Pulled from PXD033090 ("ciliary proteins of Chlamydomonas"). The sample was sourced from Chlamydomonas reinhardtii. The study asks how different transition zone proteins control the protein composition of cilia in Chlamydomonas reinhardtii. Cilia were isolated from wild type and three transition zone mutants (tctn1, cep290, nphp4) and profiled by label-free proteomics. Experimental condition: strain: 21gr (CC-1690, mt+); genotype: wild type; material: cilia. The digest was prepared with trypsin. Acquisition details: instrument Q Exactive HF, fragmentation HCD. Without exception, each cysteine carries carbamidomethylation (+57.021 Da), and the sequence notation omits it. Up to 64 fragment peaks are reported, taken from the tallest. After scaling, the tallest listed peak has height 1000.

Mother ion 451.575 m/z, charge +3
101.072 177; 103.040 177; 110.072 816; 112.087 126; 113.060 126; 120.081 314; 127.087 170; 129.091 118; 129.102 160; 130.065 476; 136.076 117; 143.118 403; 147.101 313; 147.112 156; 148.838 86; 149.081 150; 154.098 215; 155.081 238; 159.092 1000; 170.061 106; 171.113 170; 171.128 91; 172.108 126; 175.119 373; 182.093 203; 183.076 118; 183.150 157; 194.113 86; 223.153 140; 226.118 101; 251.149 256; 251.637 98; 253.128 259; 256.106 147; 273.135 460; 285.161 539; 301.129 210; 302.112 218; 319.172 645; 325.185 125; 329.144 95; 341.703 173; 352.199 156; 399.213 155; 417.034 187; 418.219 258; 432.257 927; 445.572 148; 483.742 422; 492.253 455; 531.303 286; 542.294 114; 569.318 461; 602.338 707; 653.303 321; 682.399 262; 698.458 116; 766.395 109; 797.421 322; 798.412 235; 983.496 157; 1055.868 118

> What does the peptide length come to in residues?
12 amino acid residues.

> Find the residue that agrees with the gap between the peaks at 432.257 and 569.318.
Measured gap 137.061 versus residue mass 137.059: a match to histidine (H).

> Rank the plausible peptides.
QAAVWDLHLGSR
Confidence: 99%

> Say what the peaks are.
* 159.092 = imm. W
* 432.257 = y4
* 110.072 = imm. H
* 319.172 = y3
* 285.161 = y5++
* 569.318 = y5
* 492.253 = y8++
* 483.742 = y8-NH3++
* 143.118 = int(AV-CO)
* 175.119 = y1
* 797.421 = y7
* 653.303 = b6-H2O
* 682.399 = y6
* 253.128 = b3-H2O
* 251.149 = int(LH)
* 302.112 = int(WD)
* 182.093 = b2-H2O
* 101.072 = a1
* 341.703 = y6++
* 171.113 = int(AV)
* 983.496 = y8
* 352.199 = b4-H2O
* 399.213 = y7++
* 445.572 = parent-H2O+++
* 223.153 = int(LH-CO)
* 112.087 = imm. R-NH3
* 172.108 = a2
* 183.076 = b2-NH3
* 766.395 = b7-H2O

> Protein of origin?
Uncharacterized protein (CHLRE_01g019900v5, A0A2K3E5Z8), residues 662 to 673.

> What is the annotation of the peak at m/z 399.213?
The ion y7++ gives the peak at m/z 399.213; it corresponds to the last 7 residues (DLHLGSR), charge 2+.

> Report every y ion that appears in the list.
y1, y3, y4, y5, y6, y7 and y8.

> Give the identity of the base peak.
The signal at m/z 159.092 corresponds to imm. W, namely the immonium ion of tryptophan.